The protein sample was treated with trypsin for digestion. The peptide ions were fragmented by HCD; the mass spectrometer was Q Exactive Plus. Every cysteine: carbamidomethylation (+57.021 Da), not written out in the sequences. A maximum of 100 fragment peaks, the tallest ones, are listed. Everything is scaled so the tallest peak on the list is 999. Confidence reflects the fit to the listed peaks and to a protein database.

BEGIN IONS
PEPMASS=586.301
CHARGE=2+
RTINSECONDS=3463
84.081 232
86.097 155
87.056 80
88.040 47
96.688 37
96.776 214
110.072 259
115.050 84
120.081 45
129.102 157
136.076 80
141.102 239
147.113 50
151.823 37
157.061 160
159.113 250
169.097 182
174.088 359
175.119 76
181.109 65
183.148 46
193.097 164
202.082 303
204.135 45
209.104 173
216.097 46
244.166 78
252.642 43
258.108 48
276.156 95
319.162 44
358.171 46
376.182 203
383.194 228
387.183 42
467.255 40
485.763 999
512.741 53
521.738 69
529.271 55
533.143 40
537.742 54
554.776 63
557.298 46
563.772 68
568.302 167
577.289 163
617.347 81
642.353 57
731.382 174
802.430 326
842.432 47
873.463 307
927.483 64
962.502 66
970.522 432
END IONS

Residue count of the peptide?
The peptide is 11 residues long.

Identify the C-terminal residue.
K, lysine.

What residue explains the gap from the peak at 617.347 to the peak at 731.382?
Observed 114.035, residue mass 114.043, matched to asparagine (N).

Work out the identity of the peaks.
{"147.113": "y1+", "276.156": "y2+", "617.347": "y5+", "731.382": "y6+", "802.430": "y7+", "873.463": "y8+", "970.522": "y9+", "485.763": "y9++", "529.271": "y10++", "202.082": "b2+", "129.102": "y1-H2O+", "387.183": "y3-H2O+", "87.056": "a1+", "174.088": "a2+", "577.289": "p-H2O++", "141.102": "internal-PA-CO", "169.097": "internal-PA", "84.081": "imm. K-NH3", "86.097": "imm. L/I"}

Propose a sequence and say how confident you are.
NSPAANLVEEK
Certainty: 0.99

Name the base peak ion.
That peak, m/z 485.763, is y9++: the last 9 residues (PAANLVEEK), charge 2+.

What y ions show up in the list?
y1, y2, y5, y6, y7, y8, y9 and y10.